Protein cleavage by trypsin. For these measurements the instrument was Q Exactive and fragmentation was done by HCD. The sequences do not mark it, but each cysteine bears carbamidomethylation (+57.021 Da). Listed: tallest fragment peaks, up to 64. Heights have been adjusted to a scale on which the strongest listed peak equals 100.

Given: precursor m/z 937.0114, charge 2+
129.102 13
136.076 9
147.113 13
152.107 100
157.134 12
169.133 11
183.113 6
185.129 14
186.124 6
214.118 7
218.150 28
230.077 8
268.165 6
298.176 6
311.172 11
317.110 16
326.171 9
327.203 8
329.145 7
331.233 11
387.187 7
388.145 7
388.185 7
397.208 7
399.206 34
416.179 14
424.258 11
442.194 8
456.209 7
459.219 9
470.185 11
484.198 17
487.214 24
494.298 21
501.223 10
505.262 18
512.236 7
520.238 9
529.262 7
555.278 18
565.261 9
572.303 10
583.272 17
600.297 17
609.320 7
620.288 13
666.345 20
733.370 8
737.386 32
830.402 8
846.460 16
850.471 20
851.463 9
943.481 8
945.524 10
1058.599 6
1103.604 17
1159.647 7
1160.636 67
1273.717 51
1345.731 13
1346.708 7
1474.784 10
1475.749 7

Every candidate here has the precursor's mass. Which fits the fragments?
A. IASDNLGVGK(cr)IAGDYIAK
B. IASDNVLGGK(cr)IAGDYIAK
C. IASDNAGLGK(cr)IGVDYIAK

Best fit: B

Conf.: 0.90
Interpreted peaks: 129.102 [y(1)-H2O]; 136.076 [imm(Y)]; 147.113 [y(1)]; 157.134 [a(2)]; 185.129 [b(2)]; 186.124 [int. NV-CO]; 214.118 [int. NV]; 218.150 [y(2)]; 230.077 [int. DN]; 311.172 [int. GGK(cr)]; 317.110 [int. SDN]; 327.203 [int. NVL]; 329.145 [int. DNV]; 331.233 [y(3)]; 387.187 [b(4)]; 388.145 [int. ASDN]; 416.179 [int. SDNV]; 424.258 [int. LGGK(cr)]; 484.198 [b(5)-NH3]; 494.298 [y(4)]; 501.223 [b(5)]; 572.303 [y(11)-NH3(2+)]; 583.272 [b(6)-NH3]; 600.297 [b(6)]; 609.320 [y(5)]; 666.345 [y(6)]; 737.386 [y(7)]; 850.471 [y(8)]; 1103.604 [y(10)]; 1160.636 [y(11)]; 1273.717 [y(12)]